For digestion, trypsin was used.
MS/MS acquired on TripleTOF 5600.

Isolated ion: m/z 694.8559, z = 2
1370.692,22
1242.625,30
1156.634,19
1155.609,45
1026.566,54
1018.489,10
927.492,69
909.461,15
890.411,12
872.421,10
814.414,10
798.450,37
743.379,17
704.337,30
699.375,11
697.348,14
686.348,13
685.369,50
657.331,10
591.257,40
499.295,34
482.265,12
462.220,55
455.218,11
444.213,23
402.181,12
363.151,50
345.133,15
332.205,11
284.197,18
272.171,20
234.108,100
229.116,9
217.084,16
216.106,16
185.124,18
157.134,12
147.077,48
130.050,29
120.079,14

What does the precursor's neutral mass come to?
That works out to 1387.697 Da: (m/z − 1.00728) × 2.

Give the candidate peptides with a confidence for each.
#1 ALVSQWLEVESQ	very high

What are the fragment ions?
234.108 (y(2)), 927.492 (b(8)), 462.220 (y(4)), 1026.566 (b(9)), 363.151 (y(3)), 685.369 (b(6)), 147.077 (y(1)), 1155.609 (b(10)), 591.257 (y(5)), 798.450 (b(7)), 499.295 (b(5)), 1242.625 (b(11)), 704.337 (y(6)), 130.050 (y(1)-17), 444.213 (y(4)-18), 284.197 (b(3)), 217.084 (y(2)-17), 686.348 (prec-17^2), 890.411 (y(7)), 157.134 (a(2)), 482.265 (b(5)-17), 872.421 (y(7)-18), 1018.489 (y(8)), 229.116 (int EV)

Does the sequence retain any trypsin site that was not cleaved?
Missed cleavages: none.

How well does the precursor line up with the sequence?
Since the calculated m/z is 694.8564, the error works out to -0.8 ppm.